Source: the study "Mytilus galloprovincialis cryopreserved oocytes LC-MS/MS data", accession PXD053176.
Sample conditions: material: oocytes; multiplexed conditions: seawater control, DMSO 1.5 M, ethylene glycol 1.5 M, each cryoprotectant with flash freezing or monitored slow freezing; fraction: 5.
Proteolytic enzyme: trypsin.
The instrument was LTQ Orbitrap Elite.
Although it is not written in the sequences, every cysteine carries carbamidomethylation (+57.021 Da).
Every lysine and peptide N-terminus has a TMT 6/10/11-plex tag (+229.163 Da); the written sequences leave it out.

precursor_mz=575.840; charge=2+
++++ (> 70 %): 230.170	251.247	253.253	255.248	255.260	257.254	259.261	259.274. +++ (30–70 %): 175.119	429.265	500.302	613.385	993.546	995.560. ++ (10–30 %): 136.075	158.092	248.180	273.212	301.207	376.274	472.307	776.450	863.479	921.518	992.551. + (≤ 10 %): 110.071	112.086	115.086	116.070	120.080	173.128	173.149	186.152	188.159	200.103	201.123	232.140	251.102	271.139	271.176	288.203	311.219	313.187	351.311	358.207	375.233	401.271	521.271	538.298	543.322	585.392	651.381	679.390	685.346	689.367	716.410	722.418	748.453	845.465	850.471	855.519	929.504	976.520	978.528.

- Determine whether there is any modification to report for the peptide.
  No, there is none to report.

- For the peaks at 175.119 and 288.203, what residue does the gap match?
  The interval measures 113.084 and matches leucine or isoleucine (L/I), residue mass 113.084.

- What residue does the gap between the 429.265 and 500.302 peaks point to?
  Between the peaks lies a gap of 71.037, matching alanine (A), for which the residue mass is 71.037.

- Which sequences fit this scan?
  AQAIYSLR (prob. 99%)

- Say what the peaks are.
  112.086 → imm(R-NH3)
136.075 → imm(Y)
158.092 → y1-NH3
175.119 → y1
230.170 → intact tag
271.176 → y2-NH3
273.212 → a1
288.203 → y2
301.207 → b1
313.187 → int QAI
358.207 → y3-NH3
375.233 → y3
401.271 → a2
429.265 → b2
472.307 → a3
500.302 → b3
521.271 → y4-NH3
538.298 → y4
585.392 → a4
613.385 → b4
651.381 → y5
722.418 → y6
748.453 → a5
776.450 → b5
845.465 → b6-H2O
850.471 → y7
863.479 → b6

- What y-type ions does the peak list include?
  y1, y2, y3, y4, y5, y6 and y7.

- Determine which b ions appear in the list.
  b1, b2, b3, b4, b5 and b6.

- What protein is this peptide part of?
  Vitellogenin (MGAL_10B083961, A0A8B6F3S5), residues 609 to 616.